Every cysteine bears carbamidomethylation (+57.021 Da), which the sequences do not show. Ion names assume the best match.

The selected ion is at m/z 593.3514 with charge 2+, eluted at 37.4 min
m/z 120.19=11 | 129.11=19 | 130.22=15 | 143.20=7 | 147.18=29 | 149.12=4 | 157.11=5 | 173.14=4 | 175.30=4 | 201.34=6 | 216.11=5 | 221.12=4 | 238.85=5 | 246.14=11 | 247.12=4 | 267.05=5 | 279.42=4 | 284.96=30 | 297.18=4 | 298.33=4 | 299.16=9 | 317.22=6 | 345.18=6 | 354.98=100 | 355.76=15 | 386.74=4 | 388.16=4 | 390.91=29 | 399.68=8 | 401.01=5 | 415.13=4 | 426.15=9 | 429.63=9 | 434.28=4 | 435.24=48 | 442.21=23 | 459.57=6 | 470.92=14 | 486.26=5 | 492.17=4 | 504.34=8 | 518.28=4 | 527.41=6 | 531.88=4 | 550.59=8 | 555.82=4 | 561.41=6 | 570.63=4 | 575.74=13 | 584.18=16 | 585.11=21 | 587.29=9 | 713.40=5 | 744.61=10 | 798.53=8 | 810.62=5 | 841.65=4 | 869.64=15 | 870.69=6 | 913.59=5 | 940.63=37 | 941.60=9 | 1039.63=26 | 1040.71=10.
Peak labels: 147.18 = y1 +K | 246.14 = y2 +V | 317.22 = y3 +A | 388.16 = y4 +A | 744.61 = y8 | 442.21 = b4 | 798.53 = b8 | 869.64 = b9 +A | 435.24 = b9 2+ | 940.63 = b10 +A | 470.92 = b10 2+ | 1039.63 = b11 +V | 527.41 = a5 | 129.11 = a1 or y1-H2O | 299.16 = a3 or y3-H2O | 584.18 = precursor-H2O 2+ | 870.69 = b9 iso1 | 941.60 = b10 iso1 | 1040.71 = b11 iso1
Best match: RGIDLATAAAVK (very high, 99%)
Mods: none; Elemental formula: C51H92N16O16; Calculated monoisotopic mass: 1184.6877 Da; Precursor error: +0.4 ppm; Bond coverage: 5 of 11; Neutral mass: 1184.688 Da

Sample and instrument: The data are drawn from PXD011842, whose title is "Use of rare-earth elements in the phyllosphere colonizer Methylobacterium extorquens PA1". Organism of origin: Methylorubrum extorquens PA1. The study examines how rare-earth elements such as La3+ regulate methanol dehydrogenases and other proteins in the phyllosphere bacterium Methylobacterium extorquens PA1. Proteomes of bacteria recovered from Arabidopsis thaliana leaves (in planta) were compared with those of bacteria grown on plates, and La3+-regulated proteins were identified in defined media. Sample details: strain: PA1; material: bacterial cells; setting: in planta (Arabidopsis thaliana phyllosphere). Enzyme: trypsin. MS2 spectra: HCD, acquired on Orbitrap Fusion. Fragment masses are of low resolution, good to about 0.5 m/z.